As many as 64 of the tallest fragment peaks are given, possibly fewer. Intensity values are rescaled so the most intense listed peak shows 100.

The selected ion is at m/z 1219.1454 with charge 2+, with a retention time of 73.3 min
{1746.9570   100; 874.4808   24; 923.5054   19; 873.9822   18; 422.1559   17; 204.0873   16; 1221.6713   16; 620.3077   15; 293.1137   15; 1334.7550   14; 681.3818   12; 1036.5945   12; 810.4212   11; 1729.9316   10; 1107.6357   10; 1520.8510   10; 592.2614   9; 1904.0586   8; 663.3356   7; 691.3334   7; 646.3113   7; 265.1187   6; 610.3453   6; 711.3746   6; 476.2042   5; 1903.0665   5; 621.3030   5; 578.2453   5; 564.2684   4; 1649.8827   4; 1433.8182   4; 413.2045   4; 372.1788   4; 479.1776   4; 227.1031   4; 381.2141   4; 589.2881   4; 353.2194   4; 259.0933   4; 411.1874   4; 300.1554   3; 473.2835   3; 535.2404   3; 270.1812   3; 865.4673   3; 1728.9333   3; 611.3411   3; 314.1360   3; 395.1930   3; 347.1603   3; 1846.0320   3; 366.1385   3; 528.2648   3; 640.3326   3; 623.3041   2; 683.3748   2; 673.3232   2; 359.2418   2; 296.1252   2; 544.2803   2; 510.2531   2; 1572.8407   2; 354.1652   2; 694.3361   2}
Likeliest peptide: YEELGVPESVLNAILEAHNAIR (prob. 0.99)
Mods: none | Elemental formula: C108H173N29O35 | Intensity explained: 80% | Neutral mass: 2436.276 Da | Order not shown by the fragments: Y1-E2, A20-R22
Peak labels: 227.10 (internal PE) | 259.09 (internal EE) | 265.12 (a2) | 270.18 (internal LGV) | 293.11 (b2) | 296.13 (internal PES-H2O) | 300.16 (internal ELG) | 314.14 (internal PES) | 354.17 (internal EEL-H2O) | 359.24 (y3) | 372.18 (internal EEL) | 413.20 (internal VPES) | 422.16 (b3) | 473.28 (y4) | 535.24 (b4) | 564.27 (a5) | 592.26 (b5) | 610.35 (y5) | 611.34 (y11++) | 640.33 (internal PESVLN) | 663.34 (a6) | 673.32 (b6-H2O) | 681.38 (y6) | 691.33 (b6) | 810.42 (y7) | 865.47 (y16-NH3++) | 873.98 (y16++) | 874.48 (y16++ iso1) | 923.51 (y8) | 1036.59 (y9) | 1107.64 (y10) | 1221.67 (y11) | 1334.76 (y12) | 1433.82 (y13) | 1520.85 (y14) | 1649.88 (y15) | 1728.93 (y16-H2O) | 1729.93 (y16-NH3) | 1746.96 (y16) | 1846.03 (y17) | 1903.07 (y18) | 1904.06 (y18 iso1)

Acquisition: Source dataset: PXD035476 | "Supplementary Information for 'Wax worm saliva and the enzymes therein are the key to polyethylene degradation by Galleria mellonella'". Sample source (organism): Galleria mellonella. Protease for the digest: trypsin. Instrument | Q Exactive HF.